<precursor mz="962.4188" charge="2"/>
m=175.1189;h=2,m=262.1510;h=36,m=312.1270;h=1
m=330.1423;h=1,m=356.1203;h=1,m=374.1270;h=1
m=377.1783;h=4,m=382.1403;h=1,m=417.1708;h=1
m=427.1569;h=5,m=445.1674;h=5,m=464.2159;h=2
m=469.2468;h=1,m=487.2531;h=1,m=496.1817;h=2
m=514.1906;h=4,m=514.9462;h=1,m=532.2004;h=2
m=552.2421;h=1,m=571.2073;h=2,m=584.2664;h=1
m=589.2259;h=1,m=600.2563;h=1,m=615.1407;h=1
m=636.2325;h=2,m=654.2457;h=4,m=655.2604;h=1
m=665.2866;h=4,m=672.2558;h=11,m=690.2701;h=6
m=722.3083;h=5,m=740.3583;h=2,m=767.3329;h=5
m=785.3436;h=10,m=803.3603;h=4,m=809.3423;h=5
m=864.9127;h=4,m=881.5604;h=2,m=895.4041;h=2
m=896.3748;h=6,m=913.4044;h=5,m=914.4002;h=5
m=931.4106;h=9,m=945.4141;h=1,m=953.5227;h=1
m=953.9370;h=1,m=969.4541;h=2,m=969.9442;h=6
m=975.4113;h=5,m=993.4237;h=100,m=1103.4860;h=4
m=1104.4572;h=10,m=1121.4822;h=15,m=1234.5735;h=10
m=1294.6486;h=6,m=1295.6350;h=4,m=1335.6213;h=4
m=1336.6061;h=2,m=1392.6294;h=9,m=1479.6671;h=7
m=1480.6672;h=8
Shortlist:
1. DGSGGASGTLQPSSGGGSSN[+0.9840]SR: 0.99
PTMs: deamidation on N20 | Chemical formula: C72H118N26O36 | Theoretical neutral mass: 1922.8202 Da | Intensity explained: 86% | Species: Homo sapiens | Precursor neutral mass: 1922.823 Da
Explained peaks: {"y1": 175.1189, "y2": 262.1510, "b5-H2O": 356.1203, "b5": 374.1270, "y3": 377.1783, "a6": 417.1708, "b6-H2O": 427.1569, "b6": 445.1674, "y4": 464.2159, "b7-H2O": 514.1906, "b7": 532.2004, "y12-H2O^2": 552.2421, "b8-H2O": 571.2073, "b8": 589.2259, "y7": 665.2866, "b9-H2O": 672.2558, "b9": 690.2701, "y8": 722.3083, "y17-NH3^2": 767.3329, "b10-H2O": 785.3436, "b10": 803.3603, "y9": 809.3423, "y10": 896.3748, "b11-H2O": 913.4044, "b11-H2O+i": 914.4002, "b11": 931.4106, "y11-H2O": 975.4113, "y11": 993.4237, "y12-H2O": 1103.4860, "y12-NH3": 1104.4572, "y12": 1121.4822, "y13": 1234.5735, "y14": 1335.6213, "y15": 1392.6294, "y16": 1479.6671, "y16+i": 1480.6672}

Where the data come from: The biological material was derived from Homo sapiens. Conditions of this sample: run type: fraction series; strain: Hep3B; material: cells; health: hepatocellular carcinoma; method: Q Exactive, data-dependent LC-MS/MS; fraction: fraction 16. The technique used to fragment the peptides was HCD.